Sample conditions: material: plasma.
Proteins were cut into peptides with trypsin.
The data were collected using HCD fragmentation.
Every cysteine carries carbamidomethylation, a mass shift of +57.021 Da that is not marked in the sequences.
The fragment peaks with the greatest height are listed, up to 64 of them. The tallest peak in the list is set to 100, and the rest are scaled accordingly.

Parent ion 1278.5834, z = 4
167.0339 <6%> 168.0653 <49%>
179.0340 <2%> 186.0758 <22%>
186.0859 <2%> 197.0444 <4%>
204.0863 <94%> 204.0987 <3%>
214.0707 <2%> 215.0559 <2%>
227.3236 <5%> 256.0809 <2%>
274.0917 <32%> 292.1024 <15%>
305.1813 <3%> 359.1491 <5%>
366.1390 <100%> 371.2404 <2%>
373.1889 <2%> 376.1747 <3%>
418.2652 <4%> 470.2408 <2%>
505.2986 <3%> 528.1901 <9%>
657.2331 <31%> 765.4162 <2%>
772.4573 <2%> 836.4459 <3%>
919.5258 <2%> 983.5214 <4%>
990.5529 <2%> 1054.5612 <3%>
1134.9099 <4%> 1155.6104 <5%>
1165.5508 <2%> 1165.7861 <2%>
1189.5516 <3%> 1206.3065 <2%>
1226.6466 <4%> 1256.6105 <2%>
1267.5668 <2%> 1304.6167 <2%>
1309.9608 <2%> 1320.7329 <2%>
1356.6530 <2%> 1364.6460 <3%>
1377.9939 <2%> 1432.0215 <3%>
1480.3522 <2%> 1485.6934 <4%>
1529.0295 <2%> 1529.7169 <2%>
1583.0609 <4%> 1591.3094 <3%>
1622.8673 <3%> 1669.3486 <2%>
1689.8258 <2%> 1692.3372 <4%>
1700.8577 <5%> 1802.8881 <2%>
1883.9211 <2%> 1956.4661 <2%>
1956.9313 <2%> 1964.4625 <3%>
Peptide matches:
1. QLAHQSN(HexNAc4Hex5NeuAc1)STNIFFSPVSIATAFAM(ox)LSLGTK [0.90]
Modifications: an N-glycan of composition HexNAc4Hex5NeuAc1 on N7 and oxidation on M24
Molecular formula: C216H344N42O97S
Theoretical neutral mass: 5110.2997 Da
Precursor error: +0.9 ppm
Matched intensity: 79%
Measured neutral mass: 5110.304 Da
Order not shown by the fragments: Q1-S14, P15-I18, M24-L25, G28-K30
What each peak is:
305.1813,y3
418.2652,y4
505.2986,y5
765.4162,y7
836.4459,y8
983.5214,y9
1054.5612,y10
1155.6104,y11
1226.6466,y12
1622.8673,y16
772.4573,y8-64
919.5258,y9-64
168.0653,HexNAc-2H2O oxonium
186.0758,HexNAc-H2O oxonium
204.0863,HexNAc oxonium
274.0917,NeuAc-H2O oxonium
292.1024,NeuAc oxonium
366.1390,HexHexNAc oxonium
528.1901,Hex2HexNAc oxonium
657.2331,HexHexNAcNeuAc oxonium
1309.9608,Y4^3
1700.8577,Y1^2
1964.4625,Y4^2